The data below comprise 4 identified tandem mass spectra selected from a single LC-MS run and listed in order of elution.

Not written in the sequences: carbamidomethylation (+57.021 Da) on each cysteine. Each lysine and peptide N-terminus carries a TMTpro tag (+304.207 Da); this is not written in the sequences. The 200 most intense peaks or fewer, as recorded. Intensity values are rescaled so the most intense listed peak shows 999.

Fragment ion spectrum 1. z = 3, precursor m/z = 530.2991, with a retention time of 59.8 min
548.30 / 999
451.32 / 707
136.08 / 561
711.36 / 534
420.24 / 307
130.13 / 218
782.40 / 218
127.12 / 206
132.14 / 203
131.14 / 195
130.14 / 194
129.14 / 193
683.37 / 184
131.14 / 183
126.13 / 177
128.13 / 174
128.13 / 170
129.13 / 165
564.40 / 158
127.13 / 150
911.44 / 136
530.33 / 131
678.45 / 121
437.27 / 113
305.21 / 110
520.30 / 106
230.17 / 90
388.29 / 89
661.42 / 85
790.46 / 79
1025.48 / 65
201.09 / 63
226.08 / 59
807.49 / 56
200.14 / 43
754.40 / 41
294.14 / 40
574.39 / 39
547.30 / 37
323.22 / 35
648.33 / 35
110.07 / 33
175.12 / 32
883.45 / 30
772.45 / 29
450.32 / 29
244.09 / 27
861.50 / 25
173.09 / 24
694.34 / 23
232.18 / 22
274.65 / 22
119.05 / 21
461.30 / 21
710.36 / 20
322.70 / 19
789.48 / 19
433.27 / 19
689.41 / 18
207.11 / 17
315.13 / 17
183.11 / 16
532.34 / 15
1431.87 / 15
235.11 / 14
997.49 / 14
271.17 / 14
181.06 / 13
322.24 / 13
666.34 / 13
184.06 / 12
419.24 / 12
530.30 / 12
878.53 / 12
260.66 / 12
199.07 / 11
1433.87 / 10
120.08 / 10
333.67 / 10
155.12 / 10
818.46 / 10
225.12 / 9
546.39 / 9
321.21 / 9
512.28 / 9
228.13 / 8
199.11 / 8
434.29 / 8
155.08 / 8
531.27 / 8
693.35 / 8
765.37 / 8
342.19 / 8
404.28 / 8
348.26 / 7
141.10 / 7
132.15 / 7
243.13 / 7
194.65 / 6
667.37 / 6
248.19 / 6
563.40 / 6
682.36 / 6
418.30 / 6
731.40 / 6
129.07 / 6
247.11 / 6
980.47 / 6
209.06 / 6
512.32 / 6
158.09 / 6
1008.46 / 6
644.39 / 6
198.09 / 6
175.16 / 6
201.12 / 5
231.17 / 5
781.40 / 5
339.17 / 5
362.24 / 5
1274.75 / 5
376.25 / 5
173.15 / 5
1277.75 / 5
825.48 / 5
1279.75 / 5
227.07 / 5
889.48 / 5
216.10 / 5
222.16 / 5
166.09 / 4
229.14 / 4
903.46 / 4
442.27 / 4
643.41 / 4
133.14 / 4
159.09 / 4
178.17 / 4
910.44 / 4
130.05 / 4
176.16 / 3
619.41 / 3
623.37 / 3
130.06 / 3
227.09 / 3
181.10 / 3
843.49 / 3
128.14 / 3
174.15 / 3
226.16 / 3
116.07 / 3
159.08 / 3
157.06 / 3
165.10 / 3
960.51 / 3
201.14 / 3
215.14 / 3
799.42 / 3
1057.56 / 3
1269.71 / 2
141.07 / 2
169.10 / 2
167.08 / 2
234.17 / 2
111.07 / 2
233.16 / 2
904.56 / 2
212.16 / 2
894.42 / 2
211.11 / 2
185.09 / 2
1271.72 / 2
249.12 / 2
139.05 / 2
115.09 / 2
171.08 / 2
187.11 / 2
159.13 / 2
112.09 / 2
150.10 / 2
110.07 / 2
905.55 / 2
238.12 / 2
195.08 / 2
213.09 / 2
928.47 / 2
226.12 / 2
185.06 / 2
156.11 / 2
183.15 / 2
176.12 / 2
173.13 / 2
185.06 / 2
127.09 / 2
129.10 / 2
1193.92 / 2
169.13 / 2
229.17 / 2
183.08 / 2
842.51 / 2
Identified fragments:
451.32	y1 +K
226.16	y1^2
564.40	y2 +L
678.45	y3 +N
807.49	y4 +E
878.53	y5 +A
420.24	b1 +D
548.30	b2 +Q
711.36	b3 +Y
782.40	b4 +A
911.44	b5 +E
1025.48	b6 +N
434.29	y1-NH3
546.39	y2-H2O
661.42	y3-NH3
789.48	y4-H2O
790.46	y4-NH3
861.50	y5-NH3
693.35	b3-H2O
694.34	b3-NH3
765.37	b4-NH3
894.42	b5-NH3
1008.46	b6-NH3
520.30	a2
683.37	a3
754.40	a4
883.45	a5
997.49	a6
530.30	prec^3
173.09	int AE-CO
183.08	int AE-H2O
200.14	int NL-CO
201.09	int AE
207.11	int YA-CO
216.10	int EN-CO
226.08	int EN-H2O
228.13	int NL
235.11	int YA
244.09	int EN
315.13	int AEN
136.08	imm. Y
305.21	whole tag
126.13	reporter ion
127.12	reporter ion
127.13	reporter ion
128.13	reporter ion
128.13	reporter ion
128.14	reporter ion
129.13	reporter ion
129.14	reporter ion
130.13	reporter ion
130.14	reporter ion
131.14	reporter ion
131.14	reporter ion
132.14	reporter ion
132.15	reporter ion
133.14	reporter ion
201.14	int NL-CO M+1
Candidate: DQYAENLK
How sure: 99%

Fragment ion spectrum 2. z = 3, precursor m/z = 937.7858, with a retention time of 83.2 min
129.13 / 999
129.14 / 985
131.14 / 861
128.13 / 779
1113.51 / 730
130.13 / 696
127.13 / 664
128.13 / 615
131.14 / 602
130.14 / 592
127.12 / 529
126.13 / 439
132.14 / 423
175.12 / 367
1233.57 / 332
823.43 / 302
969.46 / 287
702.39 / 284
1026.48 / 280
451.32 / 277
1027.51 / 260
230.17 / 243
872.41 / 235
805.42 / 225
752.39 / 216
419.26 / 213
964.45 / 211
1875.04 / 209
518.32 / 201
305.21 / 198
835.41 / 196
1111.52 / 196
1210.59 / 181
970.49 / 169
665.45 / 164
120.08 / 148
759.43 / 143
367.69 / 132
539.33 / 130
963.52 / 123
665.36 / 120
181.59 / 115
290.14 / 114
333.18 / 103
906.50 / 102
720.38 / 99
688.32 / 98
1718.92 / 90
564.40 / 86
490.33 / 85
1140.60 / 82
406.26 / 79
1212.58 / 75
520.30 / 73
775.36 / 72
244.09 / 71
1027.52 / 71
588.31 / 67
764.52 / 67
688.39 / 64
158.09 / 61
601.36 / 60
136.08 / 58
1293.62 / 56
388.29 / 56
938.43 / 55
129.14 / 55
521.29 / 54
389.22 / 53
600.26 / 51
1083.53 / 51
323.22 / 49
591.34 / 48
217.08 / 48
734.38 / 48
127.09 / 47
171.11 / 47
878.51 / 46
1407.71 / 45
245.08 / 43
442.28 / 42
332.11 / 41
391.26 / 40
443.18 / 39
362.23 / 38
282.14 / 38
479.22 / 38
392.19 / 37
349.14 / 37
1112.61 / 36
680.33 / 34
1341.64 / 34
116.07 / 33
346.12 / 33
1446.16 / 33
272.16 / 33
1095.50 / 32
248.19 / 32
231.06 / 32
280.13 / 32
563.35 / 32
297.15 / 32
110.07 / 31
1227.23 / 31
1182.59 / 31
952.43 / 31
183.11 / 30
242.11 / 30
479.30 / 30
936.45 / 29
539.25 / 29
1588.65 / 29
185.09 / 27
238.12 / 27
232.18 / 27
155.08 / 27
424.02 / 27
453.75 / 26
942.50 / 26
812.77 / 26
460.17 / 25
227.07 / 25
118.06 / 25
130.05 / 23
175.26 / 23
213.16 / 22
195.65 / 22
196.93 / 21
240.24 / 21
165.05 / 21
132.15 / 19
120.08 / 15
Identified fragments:
175.12	y1 +R
290.14	y2 +D
688.32	y6
775.36	y7 +S
872.41	y8 +P
969.46	y9 +P
1026.48	y10 +G
1113.51	y11 +S
1212.58	y12 +V
419.26	b1 +N
518.32	b2 +V
665.36	b3 +M(ox)
752.39	b4 +S
823.43	b5 +A
970.49	b6 +F
1027.52	b7 +G
1140.60	b8 +L
158.09	y1-NH3
600.26	y5-NH3
952.43	y9-NH3
1095.50	y11-H2O
601.36	b3-CH4SO
688.39	b4-CH4SO
734.38	b4-H2O
759.43	b5-CH4SO
805.42	b5-H2O
906.50	b6-CH4SO
963.52	b7-CH4SO
1407.71	b11-CH4SO
391.26	a1
490.33	a2
942.50	a6
1112.61	a8
127.09	int GP-CO
155.08	int GP
171.11	int GL
185.09	int PS
217.08	int TD
227.07	int ED-H2O
231.06	int DD
242.11	int SGP
244.09	int DQ
245.08	int ED
272.16	int GLT
282.14	int PPS
332.11	int TDD
346.12	int TED
389.22	int AFGL
443.18	int PTED
460.17	int TDDQ
120.08	imm. F
305.21	whole tag
126.13	reporter ion
127.12	reporter ion
127.13	reporter ion
128.13	reporter ion
128.13	reporter ion
129.13	reporter ion
129.14	reporter ion
129.14	reporter ion
130.13	reporter ion
130.14	reporter ion
131.14	reporter ion
131.14	reporter ion
132.14	reporter ion
132.15	reporter ion
Candidate: NVM(ox)SAFGLTDDQVSGPPSAPTEDR
How sure: 99%

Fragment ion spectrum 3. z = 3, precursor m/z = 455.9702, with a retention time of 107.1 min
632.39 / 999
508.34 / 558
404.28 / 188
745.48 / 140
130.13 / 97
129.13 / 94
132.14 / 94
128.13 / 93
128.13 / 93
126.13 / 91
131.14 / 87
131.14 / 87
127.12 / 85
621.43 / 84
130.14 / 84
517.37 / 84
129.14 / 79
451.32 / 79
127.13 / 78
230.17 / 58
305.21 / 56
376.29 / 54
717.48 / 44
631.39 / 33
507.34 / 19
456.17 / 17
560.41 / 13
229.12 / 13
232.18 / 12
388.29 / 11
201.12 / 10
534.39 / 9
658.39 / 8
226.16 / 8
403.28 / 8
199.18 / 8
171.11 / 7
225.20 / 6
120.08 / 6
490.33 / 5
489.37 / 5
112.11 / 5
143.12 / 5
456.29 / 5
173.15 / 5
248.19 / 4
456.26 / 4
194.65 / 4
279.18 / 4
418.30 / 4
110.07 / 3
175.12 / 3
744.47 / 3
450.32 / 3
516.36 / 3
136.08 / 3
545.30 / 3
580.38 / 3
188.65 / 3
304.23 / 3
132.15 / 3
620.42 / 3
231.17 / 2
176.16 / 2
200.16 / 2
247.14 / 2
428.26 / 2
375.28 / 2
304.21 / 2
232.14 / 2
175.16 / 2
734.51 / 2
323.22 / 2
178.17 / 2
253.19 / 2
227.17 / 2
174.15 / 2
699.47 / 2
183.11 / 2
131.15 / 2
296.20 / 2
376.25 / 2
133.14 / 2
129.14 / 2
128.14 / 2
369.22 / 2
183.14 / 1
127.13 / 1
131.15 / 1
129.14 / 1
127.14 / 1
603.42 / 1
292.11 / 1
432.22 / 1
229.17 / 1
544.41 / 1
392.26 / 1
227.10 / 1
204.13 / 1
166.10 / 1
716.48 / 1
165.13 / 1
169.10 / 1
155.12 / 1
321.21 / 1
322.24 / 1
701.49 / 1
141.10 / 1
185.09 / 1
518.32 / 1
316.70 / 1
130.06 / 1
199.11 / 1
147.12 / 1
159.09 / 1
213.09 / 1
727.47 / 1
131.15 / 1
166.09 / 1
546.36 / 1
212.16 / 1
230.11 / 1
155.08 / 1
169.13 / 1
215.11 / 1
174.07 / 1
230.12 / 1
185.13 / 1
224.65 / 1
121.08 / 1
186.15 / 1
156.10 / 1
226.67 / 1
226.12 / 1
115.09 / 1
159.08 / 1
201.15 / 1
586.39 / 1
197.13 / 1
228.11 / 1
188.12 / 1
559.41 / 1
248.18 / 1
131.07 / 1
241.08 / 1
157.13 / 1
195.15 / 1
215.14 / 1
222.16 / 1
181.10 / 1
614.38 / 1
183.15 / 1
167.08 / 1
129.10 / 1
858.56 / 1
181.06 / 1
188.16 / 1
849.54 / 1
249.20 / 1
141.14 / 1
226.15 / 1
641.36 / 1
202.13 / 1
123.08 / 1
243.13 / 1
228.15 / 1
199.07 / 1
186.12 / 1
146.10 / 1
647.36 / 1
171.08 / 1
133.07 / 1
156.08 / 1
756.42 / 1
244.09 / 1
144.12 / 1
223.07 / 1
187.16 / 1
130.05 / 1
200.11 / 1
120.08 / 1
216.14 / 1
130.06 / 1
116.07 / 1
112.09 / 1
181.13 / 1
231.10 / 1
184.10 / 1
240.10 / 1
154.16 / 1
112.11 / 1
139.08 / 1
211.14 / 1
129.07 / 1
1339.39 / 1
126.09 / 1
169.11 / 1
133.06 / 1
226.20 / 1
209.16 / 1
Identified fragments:
451.32	y1 +K
226.16	y1^2
508.34	y2 +G
621.43	y3 +L
734.51	y4 +I
849.54	y5 +D
404.28	b1 +V
517.37	b2 +L
632.39	b3 +D
745.48	b4 +I
858.56	b5 +L
490.33	y2-H2O
603.42	y3-H2O
717.48	y4-NH3
614.38	b3-H2O
727.47	b4-H2O
376.29	a1
489.37	a2
143.12	int LG-CO
171.11	int LG
199.18	int IL-CO
201.12	int LD-CO
227.17	int IL
229.12	int LD
305.21	whole tag
126.13	reporter ion
127.12	reporter ion
127.13	reporter ion
127.13	reporter ion
127.14	reporter ion
128.13	reporter ion
128.13	reporter ion
128.14	reporter ion
129.13	reporter ion
129.14	reporter ion
129.14	reporter ion
129.14	reporter ion
130.13	reporter ion
130.14	reporter ion
131.14	reporter ion
131.14	reporter ion
131.15	reporter ion
131.15	reporter ion
131.15	reporter ion
132.14	reporter ion
132.15	reporter ion
133.14	reporter ion
144.12	int LG-CO M+1
202.13	int LD-CO M+1
226.67	y1^2 M+1
230.12	int LD M+1
Candidate: VLDILGK
How sure: 99%

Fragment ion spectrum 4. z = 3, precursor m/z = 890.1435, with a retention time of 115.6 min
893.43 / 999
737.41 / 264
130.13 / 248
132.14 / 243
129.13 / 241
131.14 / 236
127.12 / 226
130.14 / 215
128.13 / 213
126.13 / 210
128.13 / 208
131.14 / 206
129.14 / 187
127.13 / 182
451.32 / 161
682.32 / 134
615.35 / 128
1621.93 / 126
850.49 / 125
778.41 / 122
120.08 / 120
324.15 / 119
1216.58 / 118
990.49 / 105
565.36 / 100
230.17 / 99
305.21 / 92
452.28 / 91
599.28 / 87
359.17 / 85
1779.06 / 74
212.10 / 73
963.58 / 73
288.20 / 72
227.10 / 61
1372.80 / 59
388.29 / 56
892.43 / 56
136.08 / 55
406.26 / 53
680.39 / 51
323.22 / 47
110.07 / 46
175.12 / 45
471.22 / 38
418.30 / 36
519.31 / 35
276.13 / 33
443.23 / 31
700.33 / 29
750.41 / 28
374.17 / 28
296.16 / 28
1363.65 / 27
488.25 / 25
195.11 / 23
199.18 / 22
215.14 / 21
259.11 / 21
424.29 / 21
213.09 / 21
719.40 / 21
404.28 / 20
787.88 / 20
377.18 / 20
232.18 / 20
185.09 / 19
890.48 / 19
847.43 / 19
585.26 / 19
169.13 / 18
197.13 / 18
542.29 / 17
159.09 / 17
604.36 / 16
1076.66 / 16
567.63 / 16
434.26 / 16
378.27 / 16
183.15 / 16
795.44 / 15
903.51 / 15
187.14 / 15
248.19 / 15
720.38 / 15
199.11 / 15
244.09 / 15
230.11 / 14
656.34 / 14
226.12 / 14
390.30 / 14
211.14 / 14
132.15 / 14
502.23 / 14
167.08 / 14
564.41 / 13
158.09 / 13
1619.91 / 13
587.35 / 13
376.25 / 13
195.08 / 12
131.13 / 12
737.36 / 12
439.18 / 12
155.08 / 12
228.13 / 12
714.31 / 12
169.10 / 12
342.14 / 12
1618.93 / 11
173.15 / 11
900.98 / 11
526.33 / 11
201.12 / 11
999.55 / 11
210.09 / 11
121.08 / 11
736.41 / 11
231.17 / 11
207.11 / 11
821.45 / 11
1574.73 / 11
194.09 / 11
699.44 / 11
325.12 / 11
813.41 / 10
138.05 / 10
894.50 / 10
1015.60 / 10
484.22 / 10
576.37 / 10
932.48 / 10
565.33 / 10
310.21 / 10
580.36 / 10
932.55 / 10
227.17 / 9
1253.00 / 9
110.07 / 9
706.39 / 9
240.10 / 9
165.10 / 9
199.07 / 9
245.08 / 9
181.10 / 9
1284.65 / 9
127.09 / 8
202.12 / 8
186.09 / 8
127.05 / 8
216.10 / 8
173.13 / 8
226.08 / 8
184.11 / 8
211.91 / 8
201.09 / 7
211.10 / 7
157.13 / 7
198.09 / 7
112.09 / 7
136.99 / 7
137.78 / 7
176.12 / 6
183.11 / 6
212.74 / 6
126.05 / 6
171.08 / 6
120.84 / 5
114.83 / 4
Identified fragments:
451.32	y1 +K
565.36	y2 +N
680.39	y3 +D
737.41	y4 +G
850.49	y5 +I
963.58	y6 +I
1076.66	y7 +I
452.28	b1 +F
615.35	b2 +Y
778.41	b3 +Y
893.43	b4 +D
990.49	b5 +P
1216.58	b7 +PE
1363.65	b8 +F
719.40	y4-H2O
720.38	y4-NH3
1574.73	b10-H2O
424.29	a1
587.35	a2
750.41	a3
185.09	int DP-CO
187.14	int TI-CO
195.11	int PP
197.13	int TI-H2O
199.11	int PE-CO
199.18	int II-CO
202.12	int QT-CO
212.10	int QT-H2O
213.09	int DP
215.14	int TI
227.10	int PE
227.17	int II
230.11	int QT
276.13	int FQ
324.15	int PPE
359.17	int FQT-H2O
374.17	int PEF
377.18	int FQT
439.18	int DPPE
471.22	int PPEF
502.23	int PEFQ
599.28	int PPEFQ
700.33	int PPEFQT
120.08	imm. F
136.08	imm. Y
305.21	whole tag
126.13	reporter ion
127.12	reporter ion
127.13	reporter ion
128.13	reporter ion
128.13	reporter ion
129.13	reporter ion
129.14	reporter ion
130.13	reporter ion
130.14	reporter ion
131.13	reporter ion
131.14	reporter ion
131.14	reporter ion
132.14	reporter ion
132.15	reporter ion
121.08	imm. F M+1
Candidate: FYYDPPEFQTIIIGDNK
How sure: 99%

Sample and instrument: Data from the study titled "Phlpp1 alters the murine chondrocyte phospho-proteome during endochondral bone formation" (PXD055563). The sample under study is from Mus musculus. Recorded for this sample: material: chondrocytes; extract: total protein (unenriched); fraction: 09. The protease here was trypsin. MS used: Orbitrap Fusion Lumos.